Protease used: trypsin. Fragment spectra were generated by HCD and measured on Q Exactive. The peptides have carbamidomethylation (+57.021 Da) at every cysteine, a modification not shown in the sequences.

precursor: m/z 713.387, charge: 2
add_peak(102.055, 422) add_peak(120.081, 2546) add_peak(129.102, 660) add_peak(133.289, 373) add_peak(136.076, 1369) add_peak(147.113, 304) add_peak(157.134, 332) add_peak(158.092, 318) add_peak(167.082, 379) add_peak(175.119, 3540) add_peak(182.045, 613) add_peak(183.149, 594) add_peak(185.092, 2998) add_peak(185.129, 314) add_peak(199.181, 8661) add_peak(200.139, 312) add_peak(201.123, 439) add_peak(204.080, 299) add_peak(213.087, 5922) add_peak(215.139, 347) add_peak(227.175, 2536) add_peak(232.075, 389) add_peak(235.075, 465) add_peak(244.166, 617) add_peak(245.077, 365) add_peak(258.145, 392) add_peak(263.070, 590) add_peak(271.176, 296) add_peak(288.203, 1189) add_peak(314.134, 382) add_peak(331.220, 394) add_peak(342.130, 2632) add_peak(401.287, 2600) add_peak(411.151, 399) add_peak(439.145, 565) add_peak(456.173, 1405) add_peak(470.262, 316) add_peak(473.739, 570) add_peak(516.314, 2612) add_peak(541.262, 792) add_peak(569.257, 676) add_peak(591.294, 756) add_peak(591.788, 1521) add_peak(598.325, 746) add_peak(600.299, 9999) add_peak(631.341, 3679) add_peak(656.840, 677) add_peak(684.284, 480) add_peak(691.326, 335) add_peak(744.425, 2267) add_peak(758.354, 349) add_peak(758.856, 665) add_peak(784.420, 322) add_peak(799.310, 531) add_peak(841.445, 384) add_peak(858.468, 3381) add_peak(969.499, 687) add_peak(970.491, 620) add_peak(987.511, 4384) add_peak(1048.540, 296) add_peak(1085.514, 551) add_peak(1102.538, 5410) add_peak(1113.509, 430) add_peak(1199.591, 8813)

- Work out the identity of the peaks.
  y(1) 175.119
y(2) 288.203
y(3) 401.287
y(4) 516.314
y(5) 631.341
y(6) 744.425
y(7) 858.468
y(8) 987.511
y(9) 1102.538
y(10) 1199.591
y(10)²⁺ 600.299
y(11)²⁺ 656.840
b(2) 227.175
y(1)-NH3 158.092
y(2)-NH3 271.176
y(7)-NH3 841.445
y(8)-H2O 969.499
y(8)-NH3 970.491
y(9)-NH3 1085.514
y(10)-H2O²⁺ 591.294
y(10)-NH3²⁺ 591.788
a(2) 199.181
internal PD-CO 185.092
internal PD 213.087
internal DE 245.077
internal PDE 342.130
internal PDEN 456.173
internal PDENL 569.257
internal PDENLD 684.284
imm E 102.055

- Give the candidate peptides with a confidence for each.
  #1 ILPDENLDDILR | secure